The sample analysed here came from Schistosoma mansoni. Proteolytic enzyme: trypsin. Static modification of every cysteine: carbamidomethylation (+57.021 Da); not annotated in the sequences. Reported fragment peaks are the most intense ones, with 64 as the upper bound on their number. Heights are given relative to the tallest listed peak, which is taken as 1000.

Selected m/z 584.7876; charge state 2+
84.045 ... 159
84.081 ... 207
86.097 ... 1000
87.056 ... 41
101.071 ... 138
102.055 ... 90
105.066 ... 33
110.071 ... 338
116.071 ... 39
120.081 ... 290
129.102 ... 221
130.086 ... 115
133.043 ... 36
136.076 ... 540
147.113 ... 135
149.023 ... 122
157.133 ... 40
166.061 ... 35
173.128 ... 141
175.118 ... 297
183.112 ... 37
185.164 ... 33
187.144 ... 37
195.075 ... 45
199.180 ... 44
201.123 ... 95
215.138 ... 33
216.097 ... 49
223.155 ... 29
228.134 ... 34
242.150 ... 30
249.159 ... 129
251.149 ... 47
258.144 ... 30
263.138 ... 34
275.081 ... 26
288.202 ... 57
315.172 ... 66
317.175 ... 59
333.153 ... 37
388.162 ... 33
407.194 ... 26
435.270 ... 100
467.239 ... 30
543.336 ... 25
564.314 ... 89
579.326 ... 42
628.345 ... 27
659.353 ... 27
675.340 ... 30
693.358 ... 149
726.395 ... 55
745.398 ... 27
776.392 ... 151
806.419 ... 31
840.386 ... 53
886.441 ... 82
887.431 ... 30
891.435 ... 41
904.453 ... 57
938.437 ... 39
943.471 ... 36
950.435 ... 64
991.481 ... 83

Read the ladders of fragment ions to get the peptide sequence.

Precursor at m/z 584.7876 and 2+, hence neutral mass 1167.561 Da.

y ladder, starting at 19.018 for water plus a proton, read from the C-terminus:
y1 175.118: +156.100 = R
y2 288.202: +113.084 = L/I
y3 435.270: +147.068 = F
y4 564.314: +129.044 = E
y5 693.358: +129.044 = E
y6 840.386: +147.028 = M(+15.99)
From the final y ion to the whole peptide (MH+): 328.18 = an open gap

Putting the steps together: <328.18>M[Oxidation]EEFLR. This is not a full sequence. I and L are not distinguished.

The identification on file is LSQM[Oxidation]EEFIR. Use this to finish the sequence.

LSQ accounts for the 328.18 gap (calc. 328.175).
Total: 1167.559 Da calculated, 1167.561 Da from the precursor.

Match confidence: 99%
Ions assigned: 86.10 L/I immonium | 175.12 y1+ | 120.08 F immonium | 84.05 E-H2O immonium | 776.39 y6-CH4SO+ | 693.36 y5+ | 173.13 a2+ | 101.07 Q immonium | 435.27 y3+ | 201.12 b2+ | 102.06 E immonium | 564.31 y4+ | 991.48 y8-CH4SO+ | 950.44 y7-H2O+ | 288.20 y2+ | 904.45 y7-CH4SO+ | 840.39 y6+ | 183.11 b2-H2O+ | 675.34 y5-H2O+